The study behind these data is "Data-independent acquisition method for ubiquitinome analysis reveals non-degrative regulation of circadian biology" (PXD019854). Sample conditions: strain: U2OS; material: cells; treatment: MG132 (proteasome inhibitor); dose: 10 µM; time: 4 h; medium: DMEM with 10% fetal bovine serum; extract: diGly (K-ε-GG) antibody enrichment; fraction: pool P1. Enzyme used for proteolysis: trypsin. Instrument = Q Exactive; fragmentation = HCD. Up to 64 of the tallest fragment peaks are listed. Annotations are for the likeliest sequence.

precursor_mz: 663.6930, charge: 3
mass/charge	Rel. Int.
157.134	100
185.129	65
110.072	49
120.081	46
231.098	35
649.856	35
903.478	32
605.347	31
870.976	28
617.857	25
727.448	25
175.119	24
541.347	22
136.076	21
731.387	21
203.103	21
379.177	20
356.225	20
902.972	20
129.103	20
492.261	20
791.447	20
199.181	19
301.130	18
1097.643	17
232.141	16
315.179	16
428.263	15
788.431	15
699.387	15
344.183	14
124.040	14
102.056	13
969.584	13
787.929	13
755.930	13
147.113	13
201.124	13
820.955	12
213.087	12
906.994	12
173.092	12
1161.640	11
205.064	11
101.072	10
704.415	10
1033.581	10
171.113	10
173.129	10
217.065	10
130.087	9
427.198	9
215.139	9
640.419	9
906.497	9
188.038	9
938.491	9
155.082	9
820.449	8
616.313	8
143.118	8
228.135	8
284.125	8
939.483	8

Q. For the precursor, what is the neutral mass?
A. 1988.057 Da; that is (m/z − 1.00728) times 3.

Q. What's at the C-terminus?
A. Arginine, R.

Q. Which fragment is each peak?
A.
m/z 175.119: y1 +R
m/z 232.141: y2 +G
m/z 379.177: y3 +M[Oxidation]
m/z 492.261: y4 +I
m/z 605.347: y5 +L
m/z 704.415: y6 +V
m/z 791.447: y7 +S
m/z 1033.581: y8 +K[GG]
m/z 1161.640: y9 +Q
m/z 649.856: y10 2+ +H
m/z 731.387: y11 2+ +Y
m/z 787.929: y12 2+ +L
m/z 902.972: y14 2+ +TE
m/z 938.491: y15 2+ +A
m/z 185.129: b2 +LA
m/z 315.179: y3-CH4SO
m/z 428.263: y4-CH4SO
m/z 541.347: y5-CH4SO
m/z 640.419: y6-CH4SO
m/z 727.448: y7-CH4SO
m/z 969.584: y8-CH4SO
m/z 1097.643: y9-CH4SO
m/z 617.857: y10-CH4SO 2+
m/z 699.387: y11-CH4SO 2+
m/z 755.930: y12-CH4SO 2+
m/z 870.976: y14-CH4SO 2+
m/z 906.497: y15-CH4SO 2+
m/z 157.134: a2
m/z 155.082: internal AT-H2O
m/z 173.092: internal AT
m/z 203.103: internal TE-CO
m/z 205.064: internal M[Oxidation]G
m/z 213.087: internal TE-H2O
m/z 231.098: internal TE
m/z 301.130: internal YH
m/z 344.183: internal TEL
m/z 101.072: immonium Q
m/z 102.056: immonium E
m/z 110.072: immonium H
m/z 136.076: immonium Y
m/z 788.431: y12 2+ 13C
m/z 903.478: y14 2+ 13C
m/z 906.994: y15-CH4SO 2+ 13C

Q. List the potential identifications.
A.
#1 LATELYHQK[GG]SVLIM[Oxidation]GR [0.99]

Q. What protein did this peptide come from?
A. Glutamine--fructose-6-phosphate aminotransferase [isomerizing] 1 (GFPT1, Q06210), residues 548 to 563.